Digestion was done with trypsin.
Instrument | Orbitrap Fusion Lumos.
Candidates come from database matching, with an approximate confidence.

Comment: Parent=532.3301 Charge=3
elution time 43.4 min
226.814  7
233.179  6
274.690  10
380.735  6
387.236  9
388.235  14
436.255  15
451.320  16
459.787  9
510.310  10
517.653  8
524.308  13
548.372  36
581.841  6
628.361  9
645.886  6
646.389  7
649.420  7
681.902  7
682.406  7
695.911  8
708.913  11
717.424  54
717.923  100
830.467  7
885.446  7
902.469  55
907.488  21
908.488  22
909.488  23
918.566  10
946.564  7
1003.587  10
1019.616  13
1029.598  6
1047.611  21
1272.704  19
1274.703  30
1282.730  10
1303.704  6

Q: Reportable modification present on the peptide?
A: Yes, it carries a TMTpro tag on the N-terminus and a TMTpro tag on K9.

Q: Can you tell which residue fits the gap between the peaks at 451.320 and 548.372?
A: The match is proline (P): gap 97.052, residue mass 97.053.

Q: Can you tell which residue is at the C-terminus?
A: K, lysine.

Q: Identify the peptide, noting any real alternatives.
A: [TMTpro]-IRGESVTPK[TMTpro]
Posterior probability: 0.99

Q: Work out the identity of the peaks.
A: 274.690 y_2²⁺, 380.735 b_4²⁺, 451.320 y_1, 524.308 b_7²⁺, 548.372 y_2, 649.420 y_3, 830.467 b_5-NH3, 918.566 a_6, 946.564 b_6, 1019.616 a_7, 1029.598 b_7-H2O, 1047.611 b_7

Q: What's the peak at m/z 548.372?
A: That peak, m/z 548.372, is y_2: the last 2 residues (PK), charge 1+.

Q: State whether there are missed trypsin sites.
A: 1; cleavage was missed after R2.

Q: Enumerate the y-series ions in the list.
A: y1, y2 and y3.